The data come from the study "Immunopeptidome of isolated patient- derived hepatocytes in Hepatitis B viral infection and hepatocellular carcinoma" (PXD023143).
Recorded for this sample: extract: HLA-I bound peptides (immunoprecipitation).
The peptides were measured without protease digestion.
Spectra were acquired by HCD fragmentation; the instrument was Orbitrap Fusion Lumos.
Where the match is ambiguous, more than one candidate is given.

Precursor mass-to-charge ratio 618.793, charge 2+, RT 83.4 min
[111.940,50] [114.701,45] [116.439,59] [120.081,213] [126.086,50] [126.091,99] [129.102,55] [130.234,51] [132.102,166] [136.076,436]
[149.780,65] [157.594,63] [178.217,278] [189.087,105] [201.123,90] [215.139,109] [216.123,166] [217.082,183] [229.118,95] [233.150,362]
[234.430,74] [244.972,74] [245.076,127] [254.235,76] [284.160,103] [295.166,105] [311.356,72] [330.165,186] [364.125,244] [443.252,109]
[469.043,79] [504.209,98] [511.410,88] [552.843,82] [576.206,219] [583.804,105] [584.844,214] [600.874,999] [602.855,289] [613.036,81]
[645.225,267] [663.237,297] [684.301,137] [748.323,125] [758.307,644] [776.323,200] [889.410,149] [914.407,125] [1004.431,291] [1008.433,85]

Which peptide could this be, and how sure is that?
[Gln->pyro-Glu]-QHDPDSILDTL
Match confidence: firm, 99%

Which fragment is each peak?
y1 at 132.10, y2 at 233.15, b3 at 364.13, b5 at 576.21, b6 at 663.24, b7 at 776.32, b8 at 889.41, b9 at 1004.43, y2-H2O at 215.14, y3-H2O at 330.17, y4-H2O at 443.25, b6-H2O at 645.23, b7-H2O at 758.31, a7 at 748.32

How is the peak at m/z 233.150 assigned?
mz=233.150; ion=y2; description=the last 2 residues (TL), charge 1+

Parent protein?
Caspase recruitment domain-containing protein 6 (CARD6, Q9BX69), residues 23 to 33.

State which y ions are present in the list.
y1 and y2.

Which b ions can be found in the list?
b3, b5, b6, b7, b8 and b9.